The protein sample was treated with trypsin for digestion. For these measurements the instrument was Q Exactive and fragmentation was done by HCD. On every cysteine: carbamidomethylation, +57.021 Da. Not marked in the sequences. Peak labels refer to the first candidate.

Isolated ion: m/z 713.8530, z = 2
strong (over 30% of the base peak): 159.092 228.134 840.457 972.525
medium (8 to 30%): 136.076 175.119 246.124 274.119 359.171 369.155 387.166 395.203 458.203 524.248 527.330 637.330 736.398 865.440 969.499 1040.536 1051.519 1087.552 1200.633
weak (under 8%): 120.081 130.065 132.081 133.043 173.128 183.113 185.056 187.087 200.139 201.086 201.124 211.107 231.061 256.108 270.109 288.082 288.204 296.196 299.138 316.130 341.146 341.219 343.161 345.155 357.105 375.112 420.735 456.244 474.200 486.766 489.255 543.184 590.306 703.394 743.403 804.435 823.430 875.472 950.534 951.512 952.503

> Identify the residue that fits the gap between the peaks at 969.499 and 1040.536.
Gap: 71.037 | Match: alanine (A) | Residue mass: 71.037

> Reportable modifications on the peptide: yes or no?
Yes. On the peptide: acetylation on the N-terminus.

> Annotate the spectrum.
* 175.12 = y1
* 288.20 = y2
* 527.33 = y5
* 743.40 = y7
* 840.46 = y8
* 420.74 = y8++
* 969.50 = y9
* 1040.54 = y10
* 201.09 = b2
* 387.17 = b3
* 458.20 = b4
* 823.43 = y8-NH3
* 369.16 = b3-H2O
* 359.17 = a3
* 246.12 = int SW-CO
* 256.11 = int SW-H2O
* 274.12 = int SW
* 345.16 = int SWA
* 474.20 = int SWAE
* 159.09 = W immonium

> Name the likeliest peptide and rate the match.
1. [Acetyl]-ASWAEPSEPAALR	0.99
Probable co-eluting peptide: LNIDPATITWQR (2+), giving b2 228.13, b3 341.22, b4 456.24, y3 489.26, y4 590.31, y6 804.44, y7 875.47, y8 972.53, y9 1087.55, y10 1200.63